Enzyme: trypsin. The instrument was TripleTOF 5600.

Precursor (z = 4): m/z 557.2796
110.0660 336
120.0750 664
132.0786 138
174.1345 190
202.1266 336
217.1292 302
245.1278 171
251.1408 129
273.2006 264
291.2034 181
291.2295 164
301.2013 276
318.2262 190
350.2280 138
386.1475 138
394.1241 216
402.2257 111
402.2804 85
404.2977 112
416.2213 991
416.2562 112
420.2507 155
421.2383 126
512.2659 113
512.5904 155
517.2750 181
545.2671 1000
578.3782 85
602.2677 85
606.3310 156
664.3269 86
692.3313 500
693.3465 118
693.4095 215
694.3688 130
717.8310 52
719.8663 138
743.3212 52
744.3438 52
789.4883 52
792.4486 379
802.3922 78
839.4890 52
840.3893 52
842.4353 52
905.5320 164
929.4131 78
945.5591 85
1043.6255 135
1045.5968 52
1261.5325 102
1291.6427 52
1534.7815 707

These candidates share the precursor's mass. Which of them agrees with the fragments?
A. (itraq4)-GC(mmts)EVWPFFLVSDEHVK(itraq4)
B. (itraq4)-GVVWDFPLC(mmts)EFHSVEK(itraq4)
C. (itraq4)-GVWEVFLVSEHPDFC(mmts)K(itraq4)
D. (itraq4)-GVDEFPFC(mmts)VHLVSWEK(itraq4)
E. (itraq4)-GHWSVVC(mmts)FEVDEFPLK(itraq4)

Answer: D

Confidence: secure
Peaks accounted for: 545.2671: b4, 416.2213: b3, 1534.7815: y11, 692.3313: b5, 792.4486: y5, 301.2013: b2, 273.2006: a2, 394.1241: internal PFC(mmts), 174.1345: a1, 517.2750: a4, 245.1278: internal FP, 905.5320: y6, 606.3310: y3, 420.2507: y2, 512.2659: y11+++, 717.8310: b11++